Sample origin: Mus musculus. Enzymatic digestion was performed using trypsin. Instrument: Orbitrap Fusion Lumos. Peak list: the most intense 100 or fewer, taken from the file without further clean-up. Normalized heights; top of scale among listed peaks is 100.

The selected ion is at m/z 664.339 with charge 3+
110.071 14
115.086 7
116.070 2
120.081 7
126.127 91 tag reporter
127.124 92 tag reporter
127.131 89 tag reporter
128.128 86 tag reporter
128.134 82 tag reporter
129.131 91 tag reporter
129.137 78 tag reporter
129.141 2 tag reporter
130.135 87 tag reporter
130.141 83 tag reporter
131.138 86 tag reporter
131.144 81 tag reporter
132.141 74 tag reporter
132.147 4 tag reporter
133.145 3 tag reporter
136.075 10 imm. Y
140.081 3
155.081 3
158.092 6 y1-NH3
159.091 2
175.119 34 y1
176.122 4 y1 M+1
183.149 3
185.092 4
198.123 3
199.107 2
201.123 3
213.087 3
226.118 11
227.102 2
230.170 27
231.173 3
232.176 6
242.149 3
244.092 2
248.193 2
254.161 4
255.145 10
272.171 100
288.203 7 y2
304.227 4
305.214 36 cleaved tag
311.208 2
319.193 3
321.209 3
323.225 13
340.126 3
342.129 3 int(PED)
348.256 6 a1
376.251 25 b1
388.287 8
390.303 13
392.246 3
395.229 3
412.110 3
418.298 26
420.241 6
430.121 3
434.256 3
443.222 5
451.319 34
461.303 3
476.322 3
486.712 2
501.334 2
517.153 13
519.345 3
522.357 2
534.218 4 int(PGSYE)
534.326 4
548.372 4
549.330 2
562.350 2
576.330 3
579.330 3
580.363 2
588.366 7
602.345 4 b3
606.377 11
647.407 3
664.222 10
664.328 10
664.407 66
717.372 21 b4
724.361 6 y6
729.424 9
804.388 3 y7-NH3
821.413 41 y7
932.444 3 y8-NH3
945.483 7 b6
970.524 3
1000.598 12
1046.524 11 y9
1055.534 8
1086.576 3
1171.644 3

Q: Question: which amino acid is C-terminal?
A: Arginine (R).

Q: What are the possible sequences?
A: (tmtpro)-APEDIDPQPGSYEIR
Est. probability: 99%

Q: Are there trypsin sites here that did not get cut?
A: None present.

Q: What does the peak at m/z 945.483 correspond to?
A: Ion b6 is the peak at m/z 945.483: the first 6 residues (APEDID), charge 1+.